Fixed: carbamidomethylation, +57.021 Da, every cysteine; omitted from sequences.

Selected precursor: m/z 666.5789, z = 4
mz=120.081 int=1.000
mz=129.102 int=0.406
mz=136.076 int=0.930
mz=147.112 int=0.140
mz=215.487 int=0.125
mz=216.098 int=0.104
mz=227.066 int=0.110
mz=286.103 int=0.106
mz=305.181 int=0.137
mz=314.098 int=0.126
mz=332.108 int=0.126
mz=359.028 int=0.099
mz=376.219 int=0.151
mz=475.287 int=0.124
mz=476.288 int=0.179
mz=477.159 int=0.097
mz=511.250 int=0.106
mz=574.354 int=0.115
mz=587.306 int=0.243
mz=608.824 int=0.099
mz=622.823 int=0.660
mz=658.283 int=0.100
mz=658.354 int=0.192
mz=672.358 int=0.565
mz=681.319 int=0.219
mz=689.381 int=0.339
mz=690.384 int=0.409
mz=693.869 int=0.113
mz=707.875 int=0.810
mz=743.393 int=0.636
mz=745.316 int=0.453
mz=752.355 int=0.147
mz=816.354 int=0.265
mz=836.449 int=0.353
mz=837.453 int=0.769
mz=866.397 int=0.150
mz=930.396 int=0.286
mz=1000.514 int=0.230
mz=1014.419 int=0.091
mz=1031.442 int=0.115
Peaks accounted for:
- 120.081: immonium F
- 129.102: y1-H2O
- 136.076: immonium Y
- 147.112: y1
- 216.098: internal-TN
- 476.288: b4
- 511.250: y4
- 587.306: b11++
- 622.823: b12++
- 658.283: y5
- 672.358: b13++
- 681.319: y6-CH4SO
- 707.875: b14++
- 743.393: b15++
- 745.316: y6
- 752.355: y7-CH4SO
- 816.354: y7
- 866.397: y8-CH4SO
- 930.396: y8
- 1014.419: y9-NH3
- 1031.442: y9
Likeliest peptide: KYIAGVFAHADAVAAFTNASM(ox)NSYK (secure, 99%)
Calculated monoisotopic mass: 2662.2850 Da
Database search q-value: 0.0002
Precursor neutral mass: 2662.286 Da

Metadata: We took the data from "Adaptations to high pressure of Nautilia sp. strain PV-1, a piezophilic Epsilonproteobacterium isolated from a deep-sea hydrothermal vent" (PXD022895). The sample derives from Nautilia sp. PV-1. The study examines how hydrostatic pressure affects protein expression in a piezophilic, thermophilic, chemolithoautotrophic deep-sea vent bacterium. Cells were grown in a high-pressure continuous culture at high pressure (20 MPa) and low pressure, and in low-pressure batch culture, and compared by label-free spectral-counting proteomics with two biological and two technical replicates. Conditions of this sample: strain: PV-1; material: cells; genome: NZ_CP026530. The protein sample was treated with trypsin for digestion. Spectra from Q Exactive HF.